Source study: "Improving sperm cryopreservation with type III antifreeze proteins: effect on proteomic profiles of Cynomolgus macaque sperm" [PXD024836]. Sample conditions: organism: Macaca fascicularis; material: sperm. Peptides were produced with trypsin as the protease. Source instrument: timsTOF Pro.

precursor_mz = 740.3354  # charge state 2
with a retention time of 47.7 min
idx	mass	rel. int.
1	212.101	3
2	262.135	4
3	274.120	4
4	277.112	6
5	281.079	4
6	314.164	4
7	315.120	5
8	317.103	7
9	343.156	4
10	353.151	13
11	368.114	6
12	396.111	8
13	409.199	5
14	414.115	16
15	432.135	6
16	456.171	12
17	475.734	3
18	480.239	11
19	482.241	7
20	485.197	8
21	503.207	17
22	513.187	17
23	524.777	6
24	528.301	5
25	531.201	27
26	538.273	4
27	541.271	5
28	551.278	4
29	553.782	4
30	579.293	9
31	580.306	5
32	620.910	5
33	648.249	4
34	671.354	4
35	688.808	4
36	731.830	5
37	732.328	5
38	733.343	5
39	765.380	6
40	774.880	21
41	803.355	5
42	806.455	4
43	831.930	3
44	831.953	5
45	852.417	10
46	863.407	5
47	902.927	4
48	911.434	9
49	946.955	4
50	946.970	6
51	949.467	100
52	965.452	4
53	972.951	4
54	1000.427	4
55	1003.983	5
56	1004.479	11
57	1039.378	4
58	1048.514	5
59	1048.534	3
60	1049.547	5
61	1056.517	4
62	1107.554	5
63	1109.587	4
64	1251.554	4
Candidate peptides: {"GDGSDVPSWVAFDK": 0.90}
Mods: none
Theoretical neutral mass: 1478.6678 Da
Mass error: -7.8 ppm
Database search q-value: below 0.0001
Residues whose order the peaks leave open: G1-S4, W9-V10, D13-K14
What each peak is: y2 262.135, y3 409.199, y4 480.239, y6 765.380, y7 852.417, y8 949.467, y9 1048.534, y9++ 524.777, b4 317.103, b5 432.135, b6 531.201, b10 1000.427, b5-H2O 414.115, b6-H2O 513.187, a6 503.207, precursor-NH3++ 731.830, internal PSWVA 541.271, precursor-NH3++ 13C 732.328